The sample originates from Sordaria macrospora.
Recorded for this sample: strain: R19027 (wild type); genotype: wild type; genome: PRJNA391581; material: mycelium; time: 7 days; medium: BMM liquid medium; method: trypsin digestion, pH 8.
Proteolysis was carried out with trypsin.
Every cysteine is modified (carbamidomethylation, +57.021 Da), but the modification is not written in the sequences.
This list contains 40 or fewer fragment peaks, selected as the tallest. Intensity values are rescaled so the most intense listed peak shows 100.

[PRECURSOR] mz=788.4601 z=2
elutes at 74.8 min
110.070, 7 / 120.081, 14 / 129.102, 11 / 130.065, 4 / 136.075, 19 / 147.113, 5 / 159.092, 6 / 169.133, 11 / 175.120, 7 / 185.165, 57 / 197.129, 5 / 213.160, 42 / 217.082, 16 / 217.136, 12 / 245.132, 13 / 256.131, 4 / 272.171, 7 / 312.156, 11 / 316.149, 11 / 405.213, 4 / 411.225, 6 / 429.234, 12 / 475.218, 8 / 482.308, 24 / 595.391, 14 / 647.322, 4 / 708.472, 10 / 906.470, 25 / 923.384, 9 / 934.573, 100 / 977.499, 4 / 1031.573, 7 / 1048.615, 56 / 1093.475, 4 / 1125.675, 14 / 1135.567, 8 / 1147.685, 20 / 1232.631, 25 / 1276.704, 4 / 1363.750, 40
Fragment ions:
- 175.120: y1 +R
- 272.171: y2 +P
- 482.308: y4 +PL
- 595.391: y5 +L
- 708.472: y6 +L
- 934.573: y8 +PE
- 1048.615: y9 +N
- 1147.685: y10 +V
- 1363.750: y12 +SE
- 213.160: b2 +VI
- 429.234: b4 +SE
- 411.225: b4-18
- 185.165: a2
- 217.082: SE internal
- 316.149: SEV internal
Proposed sequence: VISEVNPELLPLPR, 99%
Molecular formula: C72H122N18O21
Theoretical neutral mass: 1574.9032 Da
Precursor error: +1.6 ppm
Intensity explained: 64%
Bonds covered: 9 of 13
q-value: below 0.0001
Protein match: Involucrin repeat protein (SMACR_04816, A0A8S8ZXQ8)
Position in protein: 3286-3299
Protein's organism: Sordaria macrospora
Neutral mass: 1574.906 Da